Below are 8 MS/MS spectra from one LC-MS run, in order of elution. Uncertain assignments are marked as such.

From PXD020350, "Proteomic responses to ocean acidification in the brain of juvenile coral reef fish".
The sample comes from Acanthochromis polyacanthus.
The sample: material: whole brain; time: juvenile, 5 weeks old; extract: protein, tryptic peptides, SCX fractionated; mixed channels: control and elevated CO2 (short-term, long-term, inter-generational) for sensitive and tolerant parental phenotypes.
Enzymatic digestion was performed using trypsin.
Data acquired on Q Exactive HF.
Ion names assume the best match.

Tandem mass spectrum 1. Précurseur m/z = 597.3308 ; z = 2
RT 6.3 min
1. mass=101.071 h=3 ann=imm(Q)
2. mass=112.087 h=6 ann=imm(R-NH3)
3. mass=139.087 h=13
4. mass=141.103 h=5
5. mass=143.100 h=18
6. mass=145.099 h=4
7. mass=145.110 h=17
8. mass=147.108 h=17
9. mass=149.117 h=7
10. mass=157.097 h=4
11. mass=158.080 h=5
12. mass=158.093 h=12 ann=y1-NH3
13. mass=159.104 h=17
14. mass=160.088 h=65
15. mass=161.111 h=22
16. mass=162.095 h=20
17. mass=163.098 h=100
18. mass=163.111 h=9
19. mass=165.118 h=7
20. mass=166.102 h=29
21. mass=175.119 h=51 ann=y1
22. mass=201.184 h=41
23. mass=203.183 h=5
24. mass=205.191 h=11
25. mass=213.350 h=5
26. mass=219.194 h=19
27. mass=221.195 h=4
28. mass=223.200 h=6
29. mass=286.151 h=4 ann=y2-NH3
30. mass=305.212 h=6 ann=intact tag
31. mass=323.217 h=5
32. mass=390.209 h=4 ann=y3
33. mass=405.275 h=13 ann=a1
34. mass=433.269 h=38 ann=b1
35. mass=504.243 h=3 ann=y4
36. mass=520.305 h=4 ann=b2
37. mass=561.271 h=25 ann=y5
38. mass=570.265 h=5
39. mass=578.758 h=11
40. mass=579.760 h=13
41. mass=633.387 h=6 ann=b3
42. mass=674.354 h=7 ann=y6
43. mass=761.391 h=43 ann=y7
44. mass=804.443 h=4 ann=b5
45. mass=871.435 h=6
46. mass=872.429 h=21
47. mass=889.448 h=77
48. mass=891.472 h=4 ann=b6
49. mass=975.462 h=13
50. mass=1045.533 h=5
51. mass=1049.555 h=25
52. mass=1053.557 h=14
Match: (+304.21)-QSLGNSQR
Match probability: 0.99
Could also be: none in contention
Protein: Family with sequence similarity 91 member A1 (A0A3Q1GGF2); Location: 24-31

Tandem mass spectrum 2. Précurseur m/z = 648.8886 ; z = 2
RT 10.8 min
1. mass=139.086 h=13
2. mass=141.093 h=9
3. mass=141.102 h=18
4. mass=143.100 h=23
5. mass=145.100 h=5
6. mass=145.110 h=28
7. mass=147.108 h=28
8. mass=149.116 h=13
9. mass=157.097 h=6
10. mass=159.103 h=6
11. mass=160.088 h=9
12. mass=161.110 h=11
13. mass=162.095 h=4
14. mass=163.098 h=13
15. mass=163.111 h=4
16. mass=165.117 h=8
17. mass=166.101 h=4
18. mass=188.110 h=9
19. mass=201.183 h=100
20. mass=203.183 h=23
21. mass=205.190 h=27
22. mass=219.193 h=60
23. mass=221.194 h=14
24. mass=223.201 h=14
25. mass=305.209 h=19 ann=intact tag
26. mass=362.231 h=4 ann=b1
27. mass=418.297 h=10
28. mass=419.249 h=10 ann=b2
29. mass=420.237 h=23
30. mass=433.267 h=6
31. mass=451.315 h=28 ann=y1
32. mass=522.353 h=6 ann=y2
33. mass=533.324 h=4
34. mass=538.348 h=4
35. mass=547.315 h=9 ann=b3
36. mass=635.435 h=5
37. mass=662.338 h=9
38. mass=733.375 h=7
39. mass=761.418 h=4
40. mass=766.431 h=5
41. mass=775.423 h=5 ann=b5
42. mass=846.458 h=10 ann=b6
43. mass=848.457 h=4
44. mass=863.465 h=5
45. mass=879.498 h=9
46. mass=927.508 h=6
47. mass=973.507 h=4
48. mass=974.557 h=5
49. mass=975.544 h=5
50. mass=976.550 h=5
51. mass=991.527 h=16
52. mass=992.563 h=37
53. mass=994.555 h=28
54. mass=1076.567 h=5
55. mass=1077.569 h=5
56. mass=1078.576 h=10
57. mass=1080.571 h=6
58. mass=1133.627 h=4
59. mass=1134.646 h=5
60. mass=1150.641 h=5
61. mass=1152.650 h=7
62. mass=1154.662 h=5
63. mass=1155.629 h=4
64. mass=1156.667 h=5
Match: (+304.21)-GGQIDAK(+304.21)
Match probability: 0.75
Could also be: (+304.21)-GGQDIAK(+304.21) (prob. 0.15)
The peaks leave doubt about the order of one residue pair.

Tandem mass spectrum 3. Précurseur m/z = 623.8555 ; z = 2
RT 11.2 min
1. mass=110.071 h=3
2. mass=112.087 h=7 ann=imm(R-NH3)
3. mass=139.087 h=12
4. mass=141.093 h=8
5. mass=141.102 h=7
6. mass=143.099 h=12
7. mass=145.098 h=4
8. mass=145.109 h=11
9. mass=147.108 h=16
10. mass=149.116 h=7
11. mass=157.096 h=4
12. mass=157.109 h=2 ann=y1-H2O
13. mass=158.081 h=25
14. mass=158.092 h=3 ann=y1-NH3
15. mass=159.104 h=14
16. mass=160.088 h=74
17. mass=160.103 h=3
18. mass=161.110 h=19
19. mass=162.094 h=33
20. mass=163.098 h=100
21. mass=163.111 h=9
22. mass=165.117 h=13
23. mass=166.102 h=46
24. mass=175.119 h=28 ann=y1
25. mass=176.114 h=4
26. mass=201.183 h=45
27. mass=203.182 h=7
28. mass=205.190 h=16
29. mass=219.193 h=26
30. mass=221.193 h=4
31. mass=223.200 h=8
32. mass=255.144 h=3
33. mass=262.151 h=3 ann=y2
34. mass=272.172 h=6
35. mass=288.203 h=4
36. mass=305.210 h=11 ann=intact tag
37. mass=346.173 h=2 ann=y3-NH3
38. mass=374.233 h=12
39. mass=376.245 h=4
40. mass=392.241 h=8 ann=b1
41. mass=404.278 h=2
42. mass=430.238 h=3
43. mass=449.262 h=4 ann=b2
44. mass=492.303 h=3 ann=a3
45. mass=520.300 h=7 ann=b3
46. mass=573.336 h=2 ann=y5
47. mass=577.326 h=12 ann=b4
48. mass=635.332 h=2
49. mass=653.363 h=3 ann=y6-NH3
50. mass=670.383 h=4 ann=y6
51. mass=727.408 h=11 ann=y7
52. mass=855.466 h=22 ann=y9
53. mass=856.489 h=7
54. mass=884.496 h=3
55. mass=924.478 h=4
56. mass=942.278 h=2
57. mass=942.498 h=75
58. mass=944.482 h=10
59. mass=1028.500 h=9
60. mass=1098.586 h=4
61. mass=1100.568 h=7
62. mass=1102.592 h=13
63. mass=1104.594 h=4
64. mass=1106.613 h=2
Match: (+304.21)-SGAGPPITSR
Match probability: 0.90
Could also be: none in contention
Protein: Neural cell adhesion molecule L1.1-like (A0A3Q1ENK4); Location: 921-930

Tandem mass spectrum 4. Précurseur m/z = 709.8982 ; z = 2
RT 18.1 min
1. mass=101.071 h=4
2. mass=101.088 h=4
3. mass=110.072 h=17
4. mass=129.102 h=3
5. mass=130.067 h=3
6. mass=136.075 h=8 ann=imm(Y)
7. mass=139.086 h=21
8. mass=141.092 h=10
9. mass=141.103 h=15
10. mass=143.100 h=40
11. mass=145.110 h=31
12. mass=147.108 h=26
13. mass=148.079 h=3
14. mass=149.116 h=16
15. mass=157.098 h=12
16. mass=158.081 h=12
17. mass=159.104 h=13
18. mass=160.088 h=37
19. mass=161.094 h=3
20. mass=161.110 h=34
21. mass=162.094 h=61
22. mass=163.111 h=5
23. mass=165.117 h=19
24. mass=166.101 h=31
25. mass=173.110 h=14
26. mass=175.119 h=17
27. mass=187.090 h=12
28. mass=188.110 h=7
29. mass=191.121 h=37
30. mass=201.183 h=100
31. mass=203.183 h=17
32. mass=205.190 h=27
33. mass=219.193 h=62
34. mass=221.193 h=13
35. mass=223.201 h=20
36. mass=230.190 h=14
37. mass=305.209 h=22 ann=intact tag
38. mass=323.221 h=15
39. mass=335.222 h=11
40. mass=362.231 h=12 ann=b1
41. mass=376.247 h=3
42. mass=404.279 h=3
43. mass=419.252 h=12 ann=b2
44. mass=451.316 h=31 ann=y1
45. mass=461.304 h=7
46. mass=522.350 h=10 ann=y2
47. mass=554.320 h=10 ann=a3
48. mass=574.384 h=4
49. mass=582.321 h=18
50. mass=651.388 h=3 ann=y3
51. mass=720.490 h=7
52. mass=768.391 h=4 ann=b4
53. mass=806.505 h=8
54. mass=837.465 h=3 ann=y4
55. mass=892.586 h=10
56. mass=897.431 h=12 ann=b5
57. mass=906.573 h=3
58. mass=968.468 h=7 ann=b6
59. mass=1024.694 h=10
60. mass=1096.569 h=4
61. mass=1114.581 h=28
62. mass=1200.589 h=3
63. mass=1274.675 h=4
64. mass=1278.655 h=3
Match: (+304.21)-GGYWEAK(+304.21)
Match probability: 0.90
Could also be: none in contention

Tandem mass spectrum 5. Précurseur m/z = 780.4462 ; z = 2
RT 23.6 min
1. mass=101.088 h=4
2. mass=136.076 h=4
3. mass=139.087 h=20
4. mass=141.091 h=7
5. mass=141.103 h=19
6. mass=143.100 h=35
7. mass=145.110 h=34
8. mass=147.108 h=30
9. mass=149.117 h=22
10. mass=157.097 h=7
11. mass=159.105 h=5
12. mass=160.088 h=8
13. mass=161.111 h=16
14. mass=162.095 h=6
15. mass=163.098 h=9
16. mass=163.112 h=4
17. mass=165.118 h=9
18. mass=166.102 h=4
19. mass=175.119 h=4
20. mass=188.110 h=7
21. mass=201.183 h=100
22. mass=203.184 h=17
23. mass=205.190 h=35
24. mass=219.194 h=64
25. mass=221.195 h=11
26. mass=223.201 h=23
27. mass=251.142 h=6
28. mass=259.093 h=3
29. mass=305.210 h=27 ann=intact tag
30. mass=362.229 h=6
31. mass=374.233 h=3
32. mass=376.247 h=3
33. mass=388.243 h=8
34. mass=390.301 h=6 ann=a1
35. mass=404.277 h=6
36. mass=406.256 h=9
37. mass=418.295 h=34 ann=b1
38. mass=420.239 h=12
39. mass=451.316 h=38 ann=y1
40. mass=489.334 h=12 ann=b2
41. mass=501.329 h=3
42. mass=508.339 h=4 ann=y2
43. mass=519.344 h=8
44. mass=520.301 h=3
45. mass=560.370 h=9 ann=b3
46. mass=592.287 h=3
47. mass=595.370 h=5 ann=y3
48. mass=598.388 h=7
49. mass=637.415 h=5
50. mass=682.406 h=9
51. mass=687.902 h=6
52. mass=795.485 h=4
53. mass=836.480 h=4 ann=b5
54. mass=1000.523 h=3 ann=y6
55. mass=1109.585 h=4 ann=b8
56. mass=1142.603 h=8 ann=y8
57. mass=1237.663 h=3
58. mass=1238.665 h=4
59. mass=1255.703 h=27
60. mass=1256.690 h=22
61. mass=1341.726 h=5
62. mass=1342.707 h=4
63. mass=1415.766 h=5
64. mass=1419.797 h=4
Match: (+304.21)-IAAFEESGK(+304.21)
Match probability: 0.99
Could also be: none in contention
Protein: 1-phosphatidylinositol 4,5-bisphosphate phosphodiesterase (A0A3Q1G8B1); Location: 741-749

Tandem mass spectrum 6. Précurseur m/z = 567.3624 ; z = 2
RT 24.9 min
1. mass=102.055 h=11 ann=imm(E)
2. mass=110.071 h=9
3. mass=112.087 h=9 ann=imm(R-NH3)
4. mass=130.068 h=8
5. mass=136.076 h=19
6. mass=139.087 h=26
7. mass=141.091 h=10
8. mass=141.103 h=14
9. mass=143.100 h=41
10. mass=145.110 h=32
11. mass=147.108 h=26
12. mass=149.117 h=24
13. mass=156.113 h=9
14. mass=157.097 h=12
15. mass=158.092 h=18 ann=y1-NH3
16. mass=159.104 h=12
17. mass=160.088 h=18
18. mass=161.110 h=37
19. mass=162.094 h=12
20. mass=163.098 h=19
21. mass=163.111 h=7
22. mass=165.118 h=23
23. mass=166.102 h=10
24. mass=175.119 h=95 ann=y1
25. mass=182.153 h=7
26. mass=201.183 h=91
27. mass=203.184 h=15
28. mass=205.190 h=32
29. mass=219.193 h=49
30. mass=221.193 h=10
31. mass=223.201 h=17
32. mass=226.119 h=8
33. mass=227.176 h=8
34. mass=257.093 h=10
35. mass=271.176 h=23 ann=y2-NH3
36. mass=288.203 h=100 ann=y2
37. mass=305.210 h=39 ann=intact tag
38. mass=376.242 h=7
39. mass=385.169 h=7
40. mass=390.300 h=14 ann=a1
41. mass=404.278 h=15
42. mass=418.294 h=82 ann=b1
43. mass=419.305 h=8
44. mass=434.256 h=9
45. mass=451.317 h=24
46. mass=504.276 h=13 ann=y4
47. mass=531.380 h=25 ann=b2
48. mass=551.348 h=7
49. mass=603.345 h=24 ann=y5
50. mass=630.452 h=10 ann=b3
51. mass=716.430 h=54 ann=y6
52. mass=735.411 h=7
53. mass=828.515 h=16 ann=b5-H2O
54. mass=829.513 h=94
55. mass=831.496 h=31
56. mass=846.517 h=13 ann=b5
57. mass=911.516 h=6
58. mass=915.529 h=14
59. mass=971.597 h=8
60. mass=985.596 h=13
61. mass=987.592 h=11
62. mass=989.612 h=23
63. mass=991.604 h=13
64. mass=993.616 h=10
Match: (+304.21)-IIVSELR
Match probability: 0.95
Could also be: none in contention

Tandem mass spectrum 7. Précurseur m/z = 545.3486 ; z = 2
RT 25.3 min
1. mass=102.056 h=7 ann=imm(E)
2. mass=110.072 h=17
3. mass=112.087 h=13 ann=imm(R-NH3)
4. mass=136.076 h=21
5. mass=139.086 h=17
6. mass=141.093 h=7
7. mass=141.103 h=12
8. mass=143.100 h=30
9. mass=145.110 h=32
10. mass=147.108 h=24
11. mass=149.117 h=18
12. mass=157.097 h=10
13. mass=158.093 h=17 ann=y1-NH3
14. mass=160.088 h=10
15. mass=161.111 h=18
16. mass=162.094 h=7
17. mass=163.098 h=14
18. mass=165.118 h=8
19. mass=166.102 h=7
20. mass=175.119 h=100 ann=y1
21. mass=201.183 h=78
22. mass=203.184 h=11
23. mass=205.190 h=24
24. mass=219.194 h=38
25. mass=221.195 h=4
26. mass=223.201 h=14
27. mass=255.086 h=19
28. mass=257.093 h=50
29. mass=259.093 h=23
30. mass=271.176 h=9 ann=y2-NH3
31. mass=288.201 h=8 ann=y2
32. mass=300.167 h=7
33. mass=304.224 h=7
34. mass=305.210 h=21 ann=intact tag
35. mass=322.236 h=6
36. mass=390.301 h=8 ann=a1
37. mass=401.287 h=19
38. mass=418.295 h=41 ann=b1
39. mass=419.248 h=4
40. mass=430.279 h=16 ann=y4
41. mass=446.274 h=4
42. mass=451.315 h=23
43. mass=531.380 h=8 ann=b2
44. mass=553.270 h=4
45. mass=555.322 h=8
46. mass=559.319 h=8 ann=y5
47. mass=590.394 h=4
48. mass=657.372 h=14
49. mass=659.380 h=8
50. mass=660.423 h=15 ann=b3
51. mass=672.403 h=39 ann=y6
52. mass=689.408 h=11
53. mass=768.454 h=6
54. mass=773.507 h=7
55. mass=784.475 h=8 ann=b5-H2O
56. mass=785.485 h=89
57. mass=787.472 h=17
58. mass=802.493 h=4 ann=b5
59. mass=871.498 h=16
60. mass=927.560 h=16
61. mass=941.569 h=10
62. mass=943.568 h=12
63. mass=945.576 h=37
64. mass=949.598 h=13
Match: (+304.21)-ILEAALR
Match probability: 0.55
Could also be: (+304.21)-LIEIAAR (prob. 0.05)
Another sequence also explains some of the peaks.

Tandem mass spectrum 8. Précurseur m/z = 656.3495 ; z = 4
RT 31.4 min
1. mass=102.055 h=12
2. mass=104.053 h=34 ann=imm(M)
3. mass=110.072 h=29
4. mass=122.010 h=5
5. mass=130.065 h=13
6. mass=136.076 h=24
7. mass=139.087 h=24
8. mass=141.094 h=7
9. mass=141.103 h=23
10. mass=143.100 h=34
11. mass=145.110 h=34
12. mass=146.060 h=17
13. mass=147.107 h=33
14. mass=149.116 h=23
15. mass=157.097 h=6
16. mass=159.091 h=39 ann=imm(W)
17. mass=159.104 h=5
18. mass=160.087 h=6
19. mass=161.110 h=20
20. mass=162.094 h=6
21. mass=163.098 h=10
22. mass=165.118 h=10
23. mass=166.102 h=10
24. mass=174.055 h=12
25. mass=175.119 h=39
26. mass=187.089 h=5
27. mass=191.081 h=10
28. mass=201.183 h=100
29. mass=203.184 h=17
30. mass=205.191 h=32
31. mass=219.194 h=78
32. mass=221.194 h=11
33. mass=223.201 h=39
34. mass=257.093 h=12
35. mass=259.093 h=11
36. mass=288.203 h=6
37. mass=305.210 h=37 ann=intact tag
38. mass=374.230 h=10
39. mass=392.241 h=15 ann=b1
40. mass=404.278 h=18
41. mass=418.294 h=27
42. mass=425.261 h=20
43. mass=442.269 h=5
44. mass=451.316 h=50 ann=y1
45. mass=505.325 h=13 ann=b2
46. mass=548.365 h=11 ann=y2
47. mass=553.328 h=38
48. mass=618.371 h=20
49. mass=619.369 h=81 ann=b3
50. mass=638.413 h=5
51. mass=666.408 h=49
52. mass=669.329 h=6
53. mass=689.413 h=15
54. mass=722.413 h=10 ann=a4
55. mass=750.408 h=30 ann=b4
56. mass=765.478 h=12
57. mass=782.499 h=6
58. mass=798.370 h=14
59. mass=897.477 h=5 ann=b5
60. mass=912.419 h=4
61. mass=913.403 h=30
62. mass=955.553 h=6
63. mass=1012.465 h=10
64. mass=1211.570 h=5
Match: (+304.21)-SLNMFGSGWSVRPM(+15.99)FGPK(+304.21)
Match probability: 0.90
Could also be: none in contention
Protein: V-type proton ATPase subunit a (A0A3Q1FTF3); Location: 461-478